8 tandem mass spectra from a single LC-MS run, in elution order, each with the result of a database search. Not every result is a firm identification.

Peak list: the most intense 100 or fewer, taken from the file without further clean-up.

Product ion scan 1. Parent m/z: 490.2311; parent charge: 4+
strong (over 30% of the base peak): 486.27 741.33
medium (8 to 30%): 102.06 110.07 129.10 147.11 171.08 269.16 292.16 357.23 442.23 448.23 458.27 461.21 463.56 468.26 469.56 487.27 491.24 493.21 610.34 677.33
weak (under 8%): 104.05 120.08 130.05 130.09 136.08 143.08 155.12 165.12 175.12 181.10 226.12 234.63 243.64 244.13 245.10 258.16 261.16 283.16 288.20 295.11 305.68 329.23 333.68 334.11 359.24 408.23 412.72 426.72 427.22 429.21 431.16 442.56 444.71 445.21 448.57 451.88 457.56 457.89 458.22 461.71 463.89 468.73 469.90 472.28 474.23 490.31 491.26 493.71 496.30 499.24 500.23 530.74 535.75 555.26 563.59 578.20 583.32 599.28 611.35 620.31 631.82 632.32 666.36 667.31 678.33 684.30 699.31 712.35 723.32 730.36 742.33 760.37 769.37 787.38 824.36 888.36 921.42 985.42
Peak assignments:
- y1, 175.12
- y2, 288.20
- y3, 359.24
- y4, 496.30
- y6, 610.34
- y6++, 305.68
- y8++, 444.71
- y10++, 530.74
- y13++, 699.31
- y15+++, 563.59
- b2, 171.08
- b10++, 535.75
- y8-CH4SO++, 412.72
- y13-CH4SO++, 667.31
- a2, 143.08
- p-CH4SO++++, 474.23
- immonium E, 102.06
- immonium M, 104.05
- immonium H, 110.07
- immonium Y, 136.08
- y6 isotope, 611.35
Likeliest peptide: [+26.0157]-SGVYKHEAGDMM[+15.9949]GGHAIR, 35% / [+26.0157]-SGVYKHEAGDM[+15.9949]MGGHAIR, 30%

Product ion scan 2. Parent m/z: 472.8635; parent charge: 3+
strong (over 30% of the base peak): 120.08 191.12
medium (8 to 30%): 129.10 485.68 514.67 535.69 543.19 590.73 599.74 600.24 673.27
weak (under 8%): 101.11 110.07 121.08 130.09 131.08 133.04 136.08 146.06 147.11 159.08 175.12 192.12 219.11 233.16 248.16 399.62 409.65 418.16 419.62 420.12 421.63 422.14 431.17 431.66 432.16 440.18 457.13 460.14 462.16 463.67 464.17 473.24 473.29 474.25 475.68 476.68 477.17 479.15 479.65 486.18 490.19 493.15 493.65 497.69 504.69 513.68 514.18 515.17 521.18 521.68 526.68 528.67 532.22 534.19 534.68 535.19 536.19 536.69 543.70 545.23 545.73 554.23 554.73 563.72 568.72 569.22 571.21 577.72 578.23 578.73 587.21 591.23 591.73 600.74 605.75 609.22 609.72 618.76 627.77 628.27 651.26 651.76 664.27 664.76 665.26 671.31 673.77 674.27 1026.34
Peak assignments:
- y1, 147.11
- y2, 248.16
- y8++, 543.19
- y9++, 599.74
- y10++, 673.27
- b2, 219.11
- b8++, 528.67
- y1-H2O, 129.10
- y1-NH3, 130.09
- y8-H2O++, 534.19
- y8-NH3++, 534.68
- y9-H2O++, 590.73
- y10-H2O++, 664.27
- a2, 191.12
- immonium K, 101.11
- immonium H, 110.07
- immonium F, 120.08
- immonium C(cam), 133.04
- immonium F isotope, 121.08
- a2 isotope, 192.12
- y8-NH3++ isotope, 535.19
- y8++ isotope, 543.70
- y9-H2O++ isotope, 591.23
- y9-H2O++ 2nd isotope, 591.73
- y9++ isotope, 600.24
- y9++ 2nd isotope, 600.74
- y10-H2O++ isotope, 664.76
- y10-H2O++ 2nd isotope, 665.26
- y10++ isotope, 673.77
- y10++ 2nd isotope, 674.27
Likeliest peptide: AFIDC[+57.0215]C[+57.0215]NHITK, carrying a calcium ion in place of two protons (+37.947 Da) at an undetermined site, 90%

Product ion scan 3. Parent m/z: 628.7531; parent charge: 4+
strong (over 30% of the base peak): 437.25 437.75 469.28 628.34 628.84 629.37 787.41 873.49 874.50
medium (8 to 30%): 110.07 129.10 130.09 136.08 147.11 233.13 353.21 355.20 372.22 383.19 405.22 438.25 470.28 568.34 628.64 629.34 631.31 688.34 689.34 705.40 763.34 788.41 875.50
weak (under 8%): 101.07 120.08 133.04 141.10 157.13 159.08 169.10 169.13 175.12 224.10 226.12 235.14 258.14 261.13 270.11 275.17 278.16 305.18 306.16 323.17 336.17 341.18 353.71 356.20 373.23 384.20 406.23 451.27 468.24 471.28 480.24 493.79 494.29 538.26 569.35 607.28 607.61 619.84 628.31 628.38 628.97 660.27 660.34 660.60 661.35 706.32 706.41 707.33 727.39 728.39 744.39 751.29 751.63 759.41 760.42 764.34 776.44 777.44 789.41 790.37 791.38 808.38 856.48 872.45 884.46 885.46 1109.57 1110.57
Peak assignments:
- y1, 147.11
- y3, 305.18
- y4, 468.24
- y5, 631.31
- y6, 744.39
- y8, 872.45
- y9++, 480.24
- y17+++, 660.27
- y20+++, 751.29
- b2, 261.13
- y1-H2O, 129.10
- y1-NH3, 130.09
- b4-CH4SO, 383.19
- a2, 233.13
- immonium Q, 101.07
- immonium H, 110.07
- immonium C(cam), 133.04
- immonium Y, 136.08
- b4-CH4SO isotope, 384.20
- y17+++ isotope, 660.60
- y20+++ isotope, 751.63
Likeliest peptide: M[+15.9949]LADSPPQDHSC[+57.0215]C[+57.0215]SGALYYGTK + a calcium ion in place of two protons (+37.947 Da) (site open), 75%

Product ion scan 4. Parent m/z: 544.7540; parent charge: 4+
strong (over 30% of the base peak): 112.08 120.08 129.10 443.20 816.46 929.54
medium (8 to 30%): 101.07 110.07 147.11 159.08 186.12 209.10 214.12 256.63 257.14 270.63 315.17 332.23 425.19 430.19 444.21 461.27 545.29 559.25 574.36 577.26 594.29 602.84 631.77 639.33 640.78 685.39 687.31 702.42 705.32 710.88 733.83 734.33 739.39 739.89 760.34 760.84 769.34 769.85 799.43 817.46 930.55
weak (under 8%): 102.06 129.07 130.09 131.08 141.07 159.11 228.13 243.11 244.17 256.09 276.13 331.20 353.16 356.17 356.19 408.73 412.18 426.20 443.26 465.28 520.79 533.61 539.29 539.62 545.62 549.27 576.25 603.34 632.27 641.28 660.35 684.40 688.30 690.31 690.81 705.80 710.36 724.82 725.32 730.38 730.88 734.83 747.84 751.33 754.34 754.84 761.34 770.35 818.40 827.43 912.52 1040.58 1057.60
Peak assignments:
- y1, 147.11
- y2, 244.17
- y3, 331.20
- y6+++, 228.13
- y7++, 425.19
- y11++, 576.25
- y12++, 640.78
- y13++, 690.31
- y14++, 733.83
- y15++, 769.34
- b2, 209.10
- b3, 356.17
- b4, 443.20
- b5++, 270.63
- b6, 639.33
- b7, 710.36
- y1-H2O, 129.10
- y1-NH3, 130.09
- y12-H2O++, 631.77
- y14-H2O++, 724.82
- y15-H2O++, 760.34
- immonium E, 102.06
- immonium H, 110.07
- immonium F, 120.08
- b4 isotope, 444.21
- y12-H2O++ isotope, 632.27
- y12++ isotope, 641.28
- y13++ isotope, 690.81
- y14-H2O++ isotope, 725.32
- y14++ isotope, 734.33
- y14++ 2nd isotope, 734.83
- y15-H2O++ isotope, 760.84
- y15-H2O++ 2nd isotope, 761.34
- y15++ isotope, 769.85
- y15++ 2nd isotope, 770.35
Likeliest peptide: HAFSPVASVESASGETLHSPK + a calcium ion in place of two protons (+37.947 Da) (site open), 90%

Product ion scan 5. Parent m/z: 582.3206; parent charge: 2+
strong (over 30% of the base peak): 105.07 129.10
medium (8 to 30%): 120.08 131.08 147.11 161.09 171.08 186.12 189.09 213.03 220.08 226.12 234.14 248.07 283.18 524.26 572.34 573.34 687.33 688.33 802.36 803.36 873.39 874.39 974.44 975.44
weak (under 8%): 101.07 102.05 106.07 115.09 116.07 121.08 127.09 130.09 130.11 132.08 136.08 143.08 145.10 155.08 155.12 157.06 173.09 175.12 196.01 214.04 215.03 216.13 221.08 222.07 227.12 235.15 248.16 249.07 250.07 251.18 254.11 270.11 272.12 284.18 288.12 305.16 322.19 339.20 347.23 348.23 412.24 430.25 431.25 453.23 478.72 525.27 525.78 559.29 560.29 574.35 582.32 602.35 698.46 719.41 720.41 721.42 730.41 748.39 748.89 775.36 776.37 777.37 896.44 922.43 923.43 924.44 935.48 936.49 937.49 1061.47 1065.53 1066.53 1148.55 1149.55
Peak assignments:
- y1, 147.11
- y2, 248.16
- y8, 896.44
- b6, 730.41
- y1-H2O, 129.10
- y1-NH3, 130.09
- b2-NH3, 251.18
- p++, 582.32
- immonium F, 120.08
- immonium F isotope, 121.08
- y1-H2O isotope, 130.11
Likeliest peptide: [+26.0157]-LKDSFLADTK, 35%

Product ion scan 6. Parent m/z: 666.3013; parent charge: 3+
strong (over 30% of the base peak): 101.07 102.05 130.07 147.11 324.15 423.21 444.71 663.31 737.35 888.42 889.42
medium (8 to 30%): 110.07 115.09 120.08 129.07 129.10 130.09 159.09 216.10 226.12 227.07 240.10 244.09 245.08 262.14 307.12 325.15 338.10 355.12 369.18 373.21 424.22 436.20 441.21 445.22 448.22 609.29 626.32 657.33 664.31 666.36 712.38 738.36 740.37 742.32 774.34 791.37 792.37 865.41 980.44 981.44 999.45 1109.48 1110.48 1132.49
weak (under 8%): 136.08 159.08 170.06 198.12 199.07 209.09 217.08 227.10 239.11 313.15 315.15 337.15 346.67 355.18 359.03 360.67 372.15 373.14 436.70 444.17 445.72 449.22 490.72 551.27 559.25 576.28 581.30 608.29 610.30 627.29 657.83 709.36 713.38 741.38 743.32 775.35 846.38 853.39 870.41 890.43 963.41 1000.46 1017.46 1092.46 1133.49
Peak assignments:
- y1, 147.11
- y2, 262.14
- y3, 448.22
- y4, 576.28
- y5, 663.31
- y6, 791.37
- y7, 888.42
- y7++, 444.71
- y8, 1017.46
- y9, 1132.49
- b2, 324.15
- b3, 423.21
- b4, 609.29
- b5, 737.35
- b5++, 369.18
- b6, 865.41
- b7, 980.44
- b7++, 490.72
- b8, 1109.48
- y1-H2O, 129.10
- y1-NH3, 130.09
- y3-NH3++, 216.10
- y4-NH3, 559.25
- y6-NH3, 774.34
- y7-H2O, 870.41
- y7-NH3++, 436.20
- y8-H2O, 999.45
- b5-NH3++, 360.67
- b7-NH3, 963.41
- b8-NH3, 1092.46
- a4, 581.30
- a5, 709.36
- internal PQ-CO, 198.12
- internal EP-H2O, 209.09
- internal DE-CO, 217.08
- internal PQ, 226.12
- internal DE-H2O, 227.07
- internal EP, 227.10
- internal QD, 244.09
- internal DE, 245.08
- internal PQS, 313.15
- internal WQ, 315.15
- internal QDE-H2O, 355.12
- internal QQD, 372.15
- internal QDE, 373.14
- internal PQSQ, 441.21
- internal HVWQ, 551.27
- internal PQSQW, 627.29
- internal PQSQWD, 742.32
- immonium Q, 101.07
- immonium E, 102.05
- immonium H, 110.07
- immonium W, 159.09
- b2 isotope, 325.15
- b3 isotope, 424.22
- y7-NH3++ isotope, 436.70
- y7++ isotope, 445.22
- y7++ 2nd isotope, 445.72
- y3 isotope, 449.22
- b4 isotope, 610.30
- y5 isotope, 664.31
- b5 isotope, 738.36
- internal PQSQWD isotope, 743.32
- y6-NH3 isotope, 775.35
- y6 isotope, 792.37
- y7 isotope, 889.42
- y7 2nd isotope, 890.43
- b7 isotope, 981.44
- y8-H2O isotope, 1000.46
- b8 isotope, 1110.48
- y9 isotope, 1133.49
Likeliest peptide: WHVWQQDEPQSQWDK, 99%
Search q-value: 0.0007
Order not shown by the fragments: W1-H2

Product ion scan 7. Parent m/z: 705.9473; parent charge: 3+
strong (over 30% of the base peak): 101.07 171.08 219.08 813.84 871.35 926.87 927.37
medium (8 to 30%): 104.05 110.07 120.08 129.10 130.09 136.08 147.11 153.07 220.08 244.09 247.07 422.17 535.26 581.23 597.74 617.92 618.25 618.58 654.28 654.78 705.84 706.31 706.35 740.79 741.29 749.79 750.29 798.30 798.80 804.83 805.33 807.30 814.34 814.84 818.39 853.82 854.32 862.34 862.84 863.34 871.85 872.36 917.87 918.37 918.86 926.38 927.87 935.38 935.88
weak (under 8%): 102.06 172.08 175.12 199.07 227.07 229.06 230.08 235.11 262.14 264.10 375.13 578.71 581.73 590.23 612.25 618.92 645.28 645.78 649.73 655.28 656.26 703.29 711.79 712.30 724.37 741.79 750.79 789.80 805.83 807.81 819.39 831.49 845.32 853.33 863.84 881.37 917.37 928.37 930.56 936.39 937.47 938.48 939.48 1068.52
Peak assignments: none made
Likeliest peptide: no reliable match

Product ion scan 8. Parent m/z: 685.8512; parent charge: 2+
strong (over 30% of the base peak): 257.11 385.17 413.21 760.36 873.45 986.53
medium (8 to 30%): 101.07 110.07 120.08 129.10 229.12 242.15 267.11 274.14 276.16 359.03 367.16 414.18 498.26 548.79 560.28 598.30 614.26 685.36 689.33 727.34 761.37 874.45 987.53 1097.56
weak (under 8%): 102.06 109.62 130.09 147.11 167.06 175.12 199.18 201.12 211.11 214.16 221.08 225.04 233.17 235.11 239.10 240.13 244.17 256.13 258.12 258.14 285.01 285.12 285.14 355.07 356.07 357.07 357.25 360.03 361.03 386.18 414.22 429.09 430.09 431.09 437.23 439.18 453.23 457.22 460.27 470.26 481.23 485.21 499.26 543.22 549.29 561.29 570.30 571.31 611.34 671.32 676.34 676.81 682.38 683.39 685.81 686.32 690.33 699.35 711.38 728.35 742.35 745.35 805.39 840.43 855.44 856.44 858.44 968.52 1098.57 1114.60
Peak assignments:
- y1, 147.11
- y2, 276.16
- y3, 413.21
- y4, 560.28
- y5, 689.33
- y6, 760.36
- y7, 873.45
- y7++, 437.23
- y8, 986.53
- y9, 1114.60
- b2, 257.11
- b3, 385.17
- b4, 498.26
- b5, 611.34
- b6, 682.38
- y1-H2O, 129.10
- y1-NH3, 130.09
- y2-H2O, 258.14
- y5-H2O, 671.32
- y6-H2O, 742.35
- y7-H2O, 855.44
- y8-H2O, 968.52
- y9-NH3, 1097.56
- y9-H2O++, 548.79
- b3-H2O, 367.16
- b4-NH3, 481.23
- a2, 229.12
- a4, 470.26
- internal LQ-CO, 214.16
- internal LQ, 242.15
- internal HE, 267.11
- internal FH, 285.14
- internal EFH, 414.18
- internal AEFH, 485.21
- internal EFHE, 543.22
- immonium Q, 101.07
- immonium E, 102.06
- immonium H, 110.07
- immonium F, 120.08
- b2 isotope, 258.12
- b3 isotope, 386.18
- y3 isotope, 414.22
- b4 isotope, 499.26
- y9-H2O++ isotope, 549.29
- y4 isotope, 561.29
- y5 isotope, 690.33
- y6 isotope, 761.37
- y7-H2O isotope, 856.44
- y7 isotope, 874.45
- y8 isotope, 987.53
- y9-NH3 isotope, 1098.57
Likeliest peptide: [+27.9949]-DLQILAEFHEK, 85%
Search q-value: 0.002
Order not shown by the fragments: D1-L2

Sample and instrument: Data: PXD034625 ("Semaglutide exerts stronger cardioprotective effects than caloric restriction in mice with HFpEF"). The origin of the sample is Mus musculus. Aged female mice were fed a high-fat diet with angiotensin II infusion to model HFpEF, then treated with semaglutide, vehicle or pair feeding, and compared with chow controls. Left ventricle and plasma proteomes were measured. Conditions of this sample: material: blood plasma. Enzyme used for proteolysis: trypsin. Precursors were fragmented using HCD.